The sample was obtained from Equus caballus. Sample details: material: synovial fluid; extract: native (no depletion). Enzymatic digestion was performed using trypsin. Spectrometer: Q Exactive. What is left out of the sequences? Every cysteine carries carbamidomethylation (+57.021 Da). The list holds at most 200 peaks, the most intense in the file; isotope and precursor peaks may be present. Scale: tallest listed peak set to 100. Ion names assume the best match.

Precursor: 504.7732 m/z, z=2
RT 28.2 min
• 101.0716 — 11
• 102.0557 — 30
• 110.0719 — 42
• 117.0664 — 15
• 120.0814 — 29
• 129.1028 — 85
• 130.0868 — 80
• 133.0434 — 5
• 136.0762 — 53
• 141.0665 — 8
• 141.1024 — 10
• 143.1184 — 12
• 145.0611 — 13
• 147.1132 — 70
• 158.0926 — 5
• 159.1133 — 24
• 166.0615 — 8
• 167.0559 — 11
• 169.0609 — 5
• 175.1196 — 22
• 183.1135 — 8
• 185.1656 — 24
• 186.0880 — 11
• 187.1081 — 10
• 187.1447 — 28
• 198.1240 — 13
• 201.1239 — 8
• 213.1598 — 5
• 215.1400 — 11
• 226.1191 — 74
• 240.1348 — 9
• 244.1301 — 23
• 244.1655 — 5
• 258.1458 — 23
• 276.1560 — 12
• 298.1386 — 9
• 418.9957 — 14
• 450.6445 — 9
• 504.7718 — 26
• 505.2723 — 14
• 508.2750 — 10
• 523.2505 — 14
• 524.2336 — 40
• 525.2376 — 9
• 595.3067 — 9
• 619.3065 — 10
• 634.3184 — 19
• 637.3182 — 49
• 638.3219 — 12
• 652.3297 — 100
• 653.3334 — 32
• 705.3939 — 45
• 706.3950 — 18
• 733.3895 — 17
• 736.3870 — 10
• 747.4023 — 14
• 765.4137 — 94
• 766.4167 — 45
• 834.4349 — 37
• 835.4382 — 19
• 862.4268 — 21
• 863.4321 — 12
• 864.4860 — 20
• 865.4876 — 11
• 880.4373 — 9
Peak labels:
| m/z | ion |
|---|---|
| 147.1132 | y1 +K |
| 298.1386 | y2 +E[Cation:Na] |
| 508.2750 | y4 +PL |
| 595.3067 | y5 +S |
| 652.3297 | y6 +G |
| 765.4137 | y7 +I |
| 864.4860 | y8 +V |
| 145.0611 | b2 +GS |
| 244.1301 | b3 +V |
| 862.4268 | b9 |
| 129.1028 | y1-H2O |
| 130.0868 | y1-NH3 |
| 634.3184 | y6-H2O |
| 747.4023 | y7-H2O |
| 226.1191 | b3-H2O |
| 117.0664 | a2 |
| 834.4349 | a9 |
| 504.7718 | parent 2+ |
| 159.1133 | internal-SV-CO |
| 185.1656 | internal-VI-CO |
| 187.1081 | internal-SV |
| 213.1598 | internal-VI |
| 240.1348 | internal-IGS-H2O |
| 258.1458 | internal-IGS |
| 505.2723 | parent 2+ iso1 |
| 653.3334 | y6 iso1 |
| 766.4167 | y7 iso1 |
| 835.4382 | a9 iso1 |
| 863.4321 | b9 iso1 |
| 865.4876 | y8 iso1 |
Interpretation: GSVIGSPLEK, carrying a sodium ion in place of a proton (+21.982 Da) at an undetermined site (high, 90%)
Protein match: Fetuin B (FETUB, F6RRV1)
Protein's organism: Equus caballus